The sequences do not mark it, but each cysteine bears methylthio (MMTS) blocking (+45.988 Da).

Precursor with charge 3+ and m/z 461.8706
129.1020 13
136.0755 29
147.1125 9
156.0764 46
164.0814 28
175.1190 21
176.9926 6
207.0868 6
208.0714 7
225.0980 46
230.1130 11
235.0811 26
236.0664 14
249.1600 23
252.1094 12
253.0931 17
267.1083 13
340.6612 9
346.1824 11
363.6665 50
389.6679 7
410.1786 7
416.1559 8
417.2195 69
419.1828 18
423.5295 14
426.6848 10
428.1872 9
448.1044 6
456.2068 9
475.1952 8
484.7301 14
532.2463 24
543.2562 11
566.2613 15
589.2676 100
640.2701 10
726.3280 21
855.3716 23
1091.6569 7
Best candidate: N(+0.98)HYIEHGDAGNR
Assignment confidence: 98%
PTMs: deamidation on N1
Chemical formula: C57H82N20O21
Calculated monoisotopic mass: 1382.5963 Da
Explained intensity: 74%
Cleavages seen: 10 of 11
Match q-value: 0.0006
Protein: Ribosomal protein L30 ferredoxin-like fold domain-containing protein (AXG93_4492s1460, A0A176W789)
Species: Marchantia polymorpha
Observed mass: 1382.590 Da
Peak annotations: 175.12 y1, 346.18 y3, 417.22 y4, 532.25 y5, 589.27 y6, 726.33 y7, 363.67 y7++, 855.37 y8, 428.19 y8++, 484.73 y9++, 566.26 y10++, 423.53 y11+++, 253.09 b2, 416.16 b3, 426.68 b7++, 419.18 y8-H2O++, 235.08 b2-H2O, 236.07 b2-NH3, 640.27 b5-H2O, 475.20 b8-H2O++, 225.10 a2, 267.11 int EH, 543.26 int HYIE, 136.08 Y immonium

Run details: organism=Marchantia polymorpha. The proteins underwent trypsin digestion. MS instrument: Orbitrap Exploris 480 | fragmentation: HCD.